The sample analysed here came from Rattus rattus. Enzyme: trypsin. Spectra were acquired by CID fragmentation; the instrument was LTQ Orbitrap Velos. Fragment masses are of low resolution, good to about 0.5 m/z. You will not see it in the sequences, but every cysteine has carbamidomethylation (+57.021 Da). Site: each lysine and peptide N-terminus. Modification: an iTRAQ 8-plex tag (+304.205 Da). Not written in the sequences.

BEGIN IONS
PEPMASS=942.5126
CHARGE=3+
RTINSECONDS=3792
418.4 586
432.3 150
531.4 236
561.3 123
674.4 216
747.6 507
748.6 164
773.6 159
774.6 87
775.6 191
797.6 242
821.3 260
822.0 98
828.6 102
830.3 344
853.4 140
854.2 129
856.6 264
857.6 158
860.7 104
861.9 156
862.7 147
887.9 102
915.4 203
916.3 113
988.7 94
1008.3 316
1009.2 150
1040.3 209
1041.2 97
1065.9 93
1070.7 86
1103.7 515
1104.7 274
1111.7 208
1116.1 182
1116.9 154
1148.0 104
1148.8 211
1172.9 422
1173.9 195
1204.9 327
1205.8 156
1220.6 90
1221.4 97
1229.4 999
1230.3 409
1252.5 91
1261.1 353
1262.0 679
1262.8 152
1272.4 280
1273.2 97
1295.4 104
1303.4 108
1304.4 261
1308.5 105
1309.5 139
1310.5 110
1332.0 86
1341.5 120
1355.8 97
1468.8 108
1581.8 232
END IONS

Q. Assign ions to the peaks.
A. 418.4 [b1], 432.3 [y3], 531.4 [b2], 561.3 [y4], 674.4 [y5], 747.6 [b4], 748.6 [b4 iso1], 773.6 [y6], 774.6 [y6 iso1], 860.7 [b5], 861.9 [y11++], 988.7 [b6], 1040.3 [y14++], 1103.7 [b7], 1104.7 [b7 iso1], 1204.9 [y17++], 1262.0 [b16++]

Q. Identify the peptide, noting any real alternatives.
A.
#1 LITDLQDQNQKM[+15.9949]VLEQER | 99%

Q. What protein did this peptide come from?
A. Kinesin-1 heavy chain (Kif5b, Q2PQA9, Rattus norvegicus), residues 729 to 746.

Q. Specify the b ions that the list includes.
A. b1, b2, b4, b5, b6, b7 and b16.

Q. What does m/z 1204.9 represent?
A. The ion observed at m/z 1204.9 is y17++. It represents the last 17 residues (ITDLQDQNQKMVLEQER), charge 2+.

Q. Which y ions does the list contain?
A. y3, y4, y5, y6, y11, y14 and y17.